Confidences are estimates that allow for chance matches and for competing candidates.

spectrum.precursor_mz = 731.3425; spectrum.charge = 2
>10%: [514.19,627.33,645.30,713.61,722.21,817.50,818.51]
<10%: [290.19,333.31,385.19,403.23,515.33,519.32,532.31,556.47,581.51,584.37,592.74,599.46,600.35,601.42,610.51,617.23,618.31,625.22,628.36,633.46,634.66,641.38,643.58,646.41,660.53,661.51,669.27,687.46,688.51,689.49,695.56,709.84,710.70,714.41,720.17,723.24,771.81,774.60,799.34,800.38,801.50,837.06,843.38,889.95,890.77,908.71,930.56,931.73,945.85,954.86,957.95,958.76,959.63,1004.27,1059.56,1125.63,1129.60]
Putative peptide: ELC(+57.02)ELPSNWRSA
ID confidence: 99%
Alternatives: n/a
Mods: carbamidomethylation on C3
Calculated monoisotopic mass: 1460.6718 Da
Precursor mass error: -0.9 ppm
Explained intensity: 61%
Bonds covered: 7 of 11
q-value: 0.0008
Organism: Bacillus subtilis
Measured neutral mass: 1460.670 Da
Peptide ends: one end was not made by the enzyme
Order not fixed by the main ion series: E1-L2, P6-S7, R10-A12
Peak labels:
ion	m/z
y3 +RSA	333.31
y4 +W	519.32
y5 +N	633.46
y7 +PS	817.50
y8 +L	930.56
y9 +E	1059.56
y10^2 +C(+57.02)	610.51
b3 +ELC(+57.02)	403.23
b4 +E	532.31
b5 +L	645.30
b9	1129.60
y7-H2O	799.34
y7-NH3	800.38
b3-H2O	385.19
b4-H2O	514.19
b5-H2O	627.33
precursor-H2O^2	722.21
b4-H2O isotope	515.33
b5 isotope	646.41
y7 isotope	818.51
y8 isotope	931.73

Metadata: Sampled organism(s): Bacillus subtilis subsp. subtilis str. 168. Enzymatic digestion was performed using trypsin. Fragmentation was carried out by CID. Expect fragment mass errors of up to 0.5 m/z.